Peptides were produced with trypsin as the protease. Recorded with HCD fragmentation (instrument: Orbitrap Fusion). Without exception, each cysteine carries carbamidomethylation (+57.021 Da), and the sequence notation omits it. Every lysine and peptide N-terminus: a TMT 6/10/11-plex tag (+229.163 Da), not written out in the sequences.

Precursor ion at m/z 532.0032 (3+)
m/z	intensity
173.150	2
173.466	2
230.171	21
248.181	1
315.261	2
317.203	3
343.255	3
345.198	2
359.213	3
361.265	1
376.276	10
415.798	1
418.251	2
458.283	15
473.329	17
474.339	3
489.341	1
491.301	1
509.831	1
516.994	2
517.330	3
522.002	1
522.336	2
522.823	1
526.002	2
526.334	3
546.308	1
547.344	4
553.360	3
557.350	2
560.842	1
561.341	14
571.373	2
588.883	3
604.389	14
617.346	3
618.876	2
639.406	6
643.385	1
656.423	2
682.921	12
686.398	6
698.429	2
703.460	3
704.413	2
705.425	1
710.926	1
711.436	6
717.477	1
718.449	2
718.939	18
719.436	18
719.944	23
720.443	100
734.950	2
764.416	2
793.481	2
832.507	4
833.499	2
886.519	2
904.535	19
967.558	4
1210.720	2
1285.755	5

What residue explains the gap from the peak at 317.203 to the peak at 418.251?
The gap amounts to 101.048; the matching residue is threonine (T) at residue mass 101.048.

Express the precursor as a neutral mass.
1592.988 Da = 3 × (m/z − 1.00728).

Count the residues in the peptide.
Its length is 9 residues.

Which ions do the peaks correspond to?
376.276: y1+, 473.329: y2+, 415.798: y3++, 553.360: y6++, 588.883: y7++, 639.406: y8++, 317.203: b1+, 418.251: b2+, 546.308: b4+, 617.346: b5+, 764.416: b6+, 561.341: b7++, 526.002: prec-H2O+++, 526.334: prec-NH3+++, 230.171: intact tag

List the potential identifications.
STAGAFKPK
ID confidence: high, 99%

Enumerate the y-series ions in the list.
y1, y2, y3, y6, y7 and y8.

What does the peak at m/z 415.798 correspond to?
What appears at m/z 415.798 is y3++, namely the last 3 residues (KPK), charge 2+.